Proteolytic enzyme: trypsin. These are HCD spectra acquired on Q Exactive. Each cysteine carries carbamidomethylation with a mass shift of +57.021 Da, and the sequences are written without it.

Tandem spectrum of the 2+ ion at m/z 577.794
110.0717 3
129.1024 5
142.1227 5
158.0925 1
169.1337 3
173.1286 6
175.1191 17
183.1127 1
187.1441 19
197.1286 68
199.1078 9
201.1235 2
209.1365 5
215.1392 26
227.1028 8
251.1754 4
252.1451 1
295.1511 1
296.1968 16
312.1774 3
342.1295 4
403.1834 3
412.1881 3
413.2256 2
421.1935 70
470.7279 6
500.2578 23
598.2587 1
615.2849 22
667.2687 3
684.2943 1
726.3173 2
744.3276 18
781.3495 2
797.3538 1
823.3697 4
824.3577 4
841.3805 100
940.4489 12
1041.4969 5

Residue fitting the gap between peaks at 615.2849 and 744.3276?
With a residue mass of 129.0426, glutamate (E) matches the gap of 129.0427.

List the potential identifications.
  ITVPEDSTHR	confident

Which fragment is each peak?
175.12 [y1 +R], 312.18 [y2 +H], 413.23 [y3 +T], 500.26 [y4 +S], 615.28 [y5 +D], 744.33 [y6 +E], 841.38 [y7 +P], 421.19 [y7^2], 940.45 [y8 +V], 470.73 [y8^2], 1041.50 [y9 +T], 215.14 [b2 +IT], 158.09 [y1-NH3], 295.15 [y2-NH3], 598.26 [y5-NH3], 726.32 [y6-H2O], 823.37 [y7-H2O], 824.36 [y7-NH3], 412.19 [y7-H2O^2], 197.13 [b2-H2O], 296.20 [b3-H2O], 187.14 [a2], 173.13 [internal TV-CO], 183.11 [internal TV-H2O], 199.11 [internal PE-CO], 201.12 [internal TV], 227.10 [internal PE], 342.13 [internal PED], 667.27 [internal PEDSTH], 110.07 [immonium H]

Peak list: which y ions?
y1, y2, y3, y4, y5, y6, y7, y8 and y9.

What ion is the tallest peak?
m/z 841.3805 represents y7, namely the last 7 residues (PEDSTHR), charge 1+.

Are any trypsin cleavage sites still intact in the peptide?
None present.